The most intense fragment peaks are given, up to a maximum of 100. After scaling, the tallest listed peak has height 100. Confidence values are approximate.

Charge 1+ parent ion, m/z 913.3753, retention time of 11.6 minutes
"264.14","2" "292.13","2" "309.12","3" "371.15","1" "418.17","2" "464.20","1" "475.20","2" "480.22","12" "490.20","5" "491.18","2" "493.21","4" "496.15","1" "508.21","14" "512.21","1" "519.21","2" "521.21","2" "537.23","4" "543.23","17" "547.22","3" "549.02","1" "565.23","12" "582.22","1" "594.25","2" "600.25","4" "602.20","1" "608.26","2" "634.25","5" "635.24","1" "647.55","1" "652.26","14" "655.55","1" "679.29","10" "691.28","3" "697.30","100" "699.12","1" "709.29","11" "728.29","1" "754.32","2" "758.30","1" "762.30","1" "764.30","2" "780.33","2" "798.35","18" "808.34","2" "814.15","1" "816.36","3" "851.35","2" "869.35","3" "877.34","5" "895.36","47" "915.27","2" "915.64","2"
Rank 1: DTPGHGSGW (prob. 99%)
Formula: C39H52N12O14 | Bond coverage: 8 of 8 | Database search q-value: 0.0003 | From protein: Splicing factor 3B subunit 1 (SF3B1, O75533) | Position in protein: 302-310 | Stretches of unproven order: none
Peak annotations: [(543.23, "y5"), (600.25, "y6"), (697.30, "y7"), (798.35, "y8"), (371.15, "b4"), (508.21, "b5"), (565.23, "b6"), (652.26, "b7"), (709.29, "b8"), (679.29, "y7-H2O"), (780.33, "y8-H2O"), (490.20, "b5-H2O"), (547.22, "b6-H2O"), (634.25, "b7-H2O"), (691.28, "b8-H2O"), (480.22, "a5"), (537.23, "a6"), (895.36, "precursor-H2O"), (493.21, "int(PGHGSG)"), (635.24, "b7-H2O M+1")]

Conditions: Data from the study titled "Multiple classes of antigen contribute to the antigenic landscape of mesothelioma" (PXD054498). Organism(s): Homo sapiens. The sample: material: pleural effusion cells; clinical group: epithelioid malignant pleural mesothelioma; extract: HLA class I peptides (W6/32 immunoprecipitation). These peptides were analyzed without prior protease digestion. Instrument: Bruker Daltonics timsTOF series.